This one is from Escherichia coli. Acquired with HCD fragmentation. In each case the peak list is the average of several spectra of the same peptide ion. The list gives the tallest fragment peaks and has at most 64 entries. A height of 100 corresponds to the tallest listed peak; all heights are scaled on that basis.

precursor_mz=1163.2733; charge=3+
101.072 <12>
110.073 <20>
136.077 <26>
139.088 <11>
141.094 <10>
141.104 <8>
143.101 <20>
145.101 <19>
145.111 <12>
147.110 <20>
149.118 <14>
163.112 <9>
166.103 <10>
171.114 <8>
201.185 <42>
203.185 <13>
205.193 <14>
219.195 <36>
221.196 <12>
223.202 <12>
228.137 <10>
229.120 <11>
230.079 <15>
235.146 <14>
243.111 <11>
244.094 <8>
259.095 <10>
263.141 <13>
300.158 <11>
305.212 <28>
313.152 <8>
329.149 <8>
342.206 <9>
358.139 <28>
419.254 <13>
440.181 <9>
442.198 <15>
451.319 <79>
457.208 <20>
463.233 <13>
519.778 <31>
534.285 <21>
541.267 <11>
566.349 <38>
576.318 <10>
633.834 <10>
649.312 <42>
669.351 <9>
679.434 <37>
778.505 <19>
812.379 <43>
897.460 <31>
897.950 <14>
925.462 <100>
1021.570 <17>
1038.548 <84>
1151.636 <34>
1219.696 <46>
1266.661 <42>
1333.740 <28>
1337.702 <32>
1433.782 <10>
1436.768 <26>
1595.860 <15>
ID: (+304.21)-NDDYLILDAVN(+0.98)NQVYVNPTNEVIDK(+304.21) (low, 50%); else (+304.21)-NDDYLILDAVNN(+0.98)QVYVNPTNEVIDK(+304.21) (low, 45%)
The site of the modification is ambiguous.
Species: Escherichia coli
Identified fragments (top candidate):
101.072 <12> "immonium Q"
110.073 <20> "?"
136.077 <26> "immonium Y"
139.088 <11> "?"
141.094 <10> "?"
141.104 <8> "?"
143.101 <20> "?"
145.101 <19> "?"
145.111 <12> "?"
147.110 <20> "?"
149.118 <14> "?"
163.112 <9> "?"
166.103 <10> "?"
171.114 <8> "int(AV)"
201.185 <42> "?"
203.185 <13> "?"
205.193 <14> "?"
219.195 <36> "?"
221.196 <12> "?"
223.202 <12> "?"
228.137 <10> "int(QV)"
229.120 <11> "int(LD)"
230.079 <15> "int(N(+0.98)N)"
235.146 <14> "int(VY-CO)"
243.111 <11> "int(NQ)"
244.094 <8> "int(NE)"
259.095 <10> "?"
263.141 <13> "int(VY)"
300.158 <11> "int(LDA)"
305.212 <28> "intact tag"
313.152 <8> "int(NPT)"
329.149 <8> "int(VN(+0.98)N)"
342.206 <9> "int(ILD)"
358.139 <28> "int(N(+0.98)NQ)"
419.254 <13> "b1"
440.181 <9> "?"
442.198 <15> "int(PTNE)"
451.319 <79> "y1"
457.208 <20> "int(VN(+0.98)NQ)"
463.233 <13> "?"
519.778 <31> "?"
534.285 <21> "b2"
541.267 <11> "int(PTNEV)"
566.349 <38> "y2"
576.318 <10> "?"
633.834 <10> "?"
649.312 <42> "b3"
669.351 <9> "?"
679.434 <37> "y3"
778.505 <19> "y4"
812.379 <43> "b4"
897.460 <31> "a5"
897.950 <14> "?"
925.462 <100> "b5"
1021.570 <17> "?"
1038.548 <84> "b6"
1151.636 <34> "b7"
1219.696 <46> "y8"
1266.661 <42> "b8"
1333.740 <28> "y9"
1337.702 <32> "b9"
1433.782 <10> "?"
1436.768 <26> "b10"
1595.860 <15> "y11"